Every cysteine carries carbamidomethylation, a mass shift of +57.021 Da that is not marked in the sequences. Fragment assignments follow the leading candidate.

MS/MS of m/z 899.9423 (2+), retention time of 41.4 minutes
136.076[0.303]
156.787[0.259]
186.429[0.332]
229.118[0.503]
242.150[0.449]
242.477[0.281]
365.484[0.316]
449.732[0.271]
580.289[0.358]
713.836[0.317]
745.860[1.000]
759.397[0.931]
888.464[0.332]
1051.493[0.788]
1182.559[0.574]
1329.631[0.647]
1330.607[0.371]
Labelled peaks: 759.40 y7 | 1051.49 y9 | 1182.56 y10 | 1329.63 y11 | 229.12 b2 | 242.15 LQ internal | 136.08 imm. Y
Proposed peptide: VELQFMYEPSDTALR [highly likely, 90%]
Molecular formula: C80H123N19O26S
Calculated monoisotopic mass: 1797.8607 Da
Precursor error: +5.2 ppm
Bond coverage: 5 of 14
From protein: Mitochondrial association factor 1 form a1 (MAF1a1, A0A193AUK9)
Position in protein: 406-420
Observed mass: 1797.870 Da
Residues whose order the peaks leave open: V1-E2, L3-Q4, Y7-E8, P9-R15

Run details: Material from Toxoplasma gondii RH was analysed. Conditions of this sample: strain: RH TIR1; material: tachyzoites grown in human foreskin fibroblasts; genotype: VMP1 auxin-inducible degron, HA-tagged; treatment: no auxin (IAA); time: 48 h post-infection; extract: anti-HA immunoprecipitate. Protease: trypsin. The spectra come from Q Exactive HF, and fragmentation was by HCD.